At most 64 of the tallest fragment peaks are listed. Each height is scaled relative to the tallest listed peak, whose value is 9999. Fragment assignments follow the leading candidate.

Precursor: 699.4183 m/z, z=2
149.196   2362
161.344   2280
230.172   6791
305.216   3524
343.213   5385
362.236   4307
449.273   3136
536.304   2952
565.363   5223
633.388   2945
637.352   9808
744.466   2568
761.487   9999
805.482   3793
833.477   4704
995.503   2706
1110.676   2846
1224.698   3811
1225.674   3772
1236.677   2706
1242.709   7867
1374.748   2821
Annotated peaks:
- 305.216: whole tag
- 362.236: b1
- 449.273: b2
- 536.304: b3
- 565.363: y2
- 633.388: b7^2
- 637.352: b4
- 744.466: y4-NH3
- 761.487: y4
- 805.482: a6
- 833.477: b6
Top candidate: [TMTpro]-GSSTPVK[TMTpro]N [99%]
Modifications: a TMTpro tag on the N-terminus and a TMTpro tag on K7
Calculated monoisotopic mass: 1396.8171 Da
Error: +3.5 ppm
Explained intensity: 55%
Bonds covered: 6 of 7
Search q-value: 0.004
From protein: Dynactin subunit 6 (Dctn6, Q9WUB4)
Taxon: Mus musculus

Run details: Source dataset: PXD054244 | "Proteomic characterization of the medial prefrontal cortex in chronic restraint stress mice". The sample under study is from Mus musculus. Enzyme used for proteolysis: trypsin. These spectra were measured on Orbitrap Fusion Lumos.